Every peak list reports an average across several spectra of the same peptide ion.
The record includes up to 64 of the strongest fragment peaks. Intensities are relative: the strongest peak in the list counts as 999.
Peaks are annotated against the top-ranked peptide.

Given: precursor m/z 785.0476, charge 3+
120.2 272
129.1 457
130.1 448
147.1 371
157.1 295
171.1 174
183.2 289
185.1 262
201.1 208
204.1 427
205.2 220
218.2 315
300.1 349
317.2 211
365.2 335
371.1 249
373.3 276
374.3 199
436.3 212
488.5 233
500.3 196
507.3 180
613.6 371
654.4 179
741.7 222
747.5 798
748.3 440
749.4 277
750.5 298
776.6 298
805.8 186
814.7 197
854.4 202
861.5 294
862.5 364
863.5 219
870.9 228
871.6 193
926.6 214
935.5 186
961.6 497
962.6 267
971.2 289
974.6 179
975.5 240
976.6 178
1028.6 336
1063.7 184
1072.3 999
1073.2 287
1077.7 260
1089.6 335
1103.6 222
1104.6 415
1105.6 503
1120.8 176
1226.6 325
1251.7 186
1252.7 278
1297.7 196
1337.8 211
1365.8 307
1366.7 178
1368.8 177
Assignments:
- 147.1: y1 +K
- 218.2: y2 +A
- 365.2: y3 +F
- 436.3: y4 +A
- 507.3: y5 +A
- 654.4: y6 +F
- 961.6: y9 +GSY
- 1089.6: y10 +Q
- 1226.6: y11 +H
- 613.6: y11++
- 1297.7: y12 +A
- 1368.8: y13 +A
- 750.5: y14++ +M
- 814.7: y15++ +Q
- 870.9: y16++ +L
- 935.5: y17++ +E
- 971.2: y18++ +A
- 1028.6: y19++ +D
- 1072.3: y20++ +S
- 1120.8: y21++ +P
- 747.5: y21+++
- 854.4: b8
- 129.1: y1-H2O
- 201.1: y2-NH3
- 926.6: y17-H2O++
- 183.2: a2 or y3++
- 120.2: Imm-F
- 962.6: y9 isotope
Possible identities:
1. LPSDAELQMAAHQGSYFAAFAK (0.99)
Modified residues: none
Chemical formula: C106H157N27O32S
Theoretical neutral mass: 2352.1209 Da
Share of listed intensity explained: 48%
Order not shown by the fragments: G14-Y16

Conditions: organism=Zea mays. Spectra were acquired by HCD fragmentation. Fragment masses are of low resolution, good to about 0.5 m/z.